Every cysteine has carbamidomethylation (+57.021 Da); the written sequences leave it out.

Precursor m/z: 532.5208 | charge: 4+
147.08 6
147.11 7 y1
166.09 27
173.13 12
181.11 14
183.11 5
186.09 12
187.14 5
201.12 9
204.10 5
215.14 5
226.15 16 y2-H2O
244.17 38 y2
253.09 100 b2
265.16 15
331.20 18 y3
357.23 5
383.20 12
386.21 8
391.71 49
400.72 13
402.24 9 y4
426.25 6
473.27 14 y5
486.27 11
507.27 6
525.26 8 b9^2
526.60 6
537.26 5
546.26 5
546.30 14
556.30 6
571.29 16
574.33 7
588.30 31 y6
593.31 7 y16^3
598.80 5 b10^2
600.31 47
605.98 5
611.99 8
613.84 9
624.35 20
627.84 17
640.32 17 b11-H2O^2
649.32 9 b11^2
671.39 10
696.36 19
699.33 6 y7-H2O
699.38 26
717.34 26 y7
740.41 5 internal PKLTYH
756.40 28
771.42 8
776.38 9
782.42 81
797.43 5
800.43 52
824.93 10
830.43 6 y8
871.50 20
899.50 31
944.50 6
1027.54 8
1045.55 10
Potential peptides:
- HDPKLTYHGFTLEDAASPK (0.99)
Modified residues: none
Formula: C96H143N25O30
Theoretical neutral mass: 2126.0433 Da
Matched intensity: 31%
Bond coverage: 12 of 18
Protein: TGF-beta receptor type-2 (Tgfbr2, Q62312)
Neutral mass: 2126.054 Da

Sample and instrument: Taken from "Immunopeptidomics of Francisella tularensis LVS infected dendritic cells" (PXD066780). Was there a digestion step? No, the peptides were measured without protease treatment. Instrument: Q Exactive.